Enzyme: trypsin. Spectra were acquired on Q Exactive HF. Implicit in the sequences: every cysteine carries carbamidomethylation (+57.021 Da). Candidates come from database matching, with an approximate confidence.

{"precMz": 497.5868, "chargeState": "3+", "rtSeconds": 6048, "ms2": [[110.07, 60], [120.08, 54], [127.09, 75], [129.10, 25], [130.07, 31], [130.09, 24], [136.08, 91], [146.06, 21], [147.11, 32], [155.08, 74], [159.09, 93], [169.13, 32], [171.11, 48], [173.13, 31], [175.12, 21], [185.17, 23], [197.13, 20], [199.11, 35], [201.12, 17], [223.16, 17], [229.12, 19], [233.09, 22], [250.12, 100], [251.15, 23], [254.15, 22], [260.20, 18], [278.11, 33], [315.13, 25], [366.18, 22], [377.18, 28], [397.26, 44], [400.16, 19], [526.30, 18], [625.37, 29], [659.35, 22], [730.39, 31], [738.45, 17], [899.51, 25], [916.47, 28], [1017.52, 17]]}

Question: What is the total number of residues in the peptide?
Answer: Its length is 12 residues.

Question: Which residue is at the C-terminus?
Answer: K, that is, lysine.

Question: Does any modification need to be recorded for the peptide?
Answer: No, there is none to report.

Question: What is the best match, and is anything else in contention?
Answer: NYVPTWAFDHIK
ID confidence: very strong

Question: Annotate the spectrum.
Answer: 110.07 = immonium H, 120.08 = immonium F, 129.10 = y1-H2O, 130.09 = y1-NH3, 136.08 = immonium Y, 147.11 = y1, 159.09 = immonium W, 169.13 = VP-CO internal, 171.11 = PT-CO internal, 197.13 = VP internal, 199.11 = PT internal, 223.16 = HI-CO internal, 250.12 = a2, 251.15 = HI internal, 260.20 = y2, 278.11 = b2, 366.18 = DHI internal, 377.18 = b3, 397.26 = y3, 400.16 = FDH internal, 659.35 = y5, 730.39 = y6, 916.47 = y7, 1017.52 = y8
Likely interfering peptide: GPVIDEAALVEHLK, 3+, precursor 497.61. Ions: 155.08 = b2, 254.15 = b3, 526.30 = y4, 625.37 = y5, 738.45 = y6